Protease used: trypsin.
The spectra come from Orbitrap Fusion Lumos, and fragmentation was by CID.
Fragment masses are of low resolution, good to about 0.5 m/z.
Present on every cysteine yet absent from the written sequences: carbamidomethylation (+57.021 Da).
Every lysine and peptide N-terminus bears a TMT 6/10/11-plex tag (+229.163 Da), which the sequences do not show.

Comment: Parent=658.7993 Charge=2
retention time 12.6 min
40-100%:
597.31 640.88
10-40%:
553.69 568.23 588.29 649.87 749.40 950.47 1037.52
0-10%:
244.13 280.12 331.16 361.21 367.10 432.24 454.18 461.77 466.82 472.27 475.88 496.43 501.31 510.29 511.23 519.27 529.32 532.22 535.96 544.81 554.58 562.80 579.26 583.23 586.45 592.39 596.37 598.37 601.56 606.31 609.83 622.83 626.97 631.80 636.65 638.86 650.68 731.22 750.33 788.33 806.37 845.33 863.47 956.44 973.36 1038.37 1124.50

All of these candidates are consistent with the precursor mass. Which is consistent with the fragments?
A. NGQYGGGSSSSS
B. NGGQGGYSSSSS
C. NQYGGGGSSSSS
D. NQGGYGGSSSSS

Answer: D, NQGGYGGSSSSS.

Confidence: 99%
Ions assigned:
280.12,y3
367.10,y4
472.27,b2
501.31,a3
529.32,b3
568.23,y7
586.45,b4
649.87,p-H2O 2+
749.40,b5
750.33,b5 13C
806.37,b6
863.47,b7
950.47,b8
956.44,y11-NH3
1037.52,b9
1038.37,b9 13C
1124.50,b10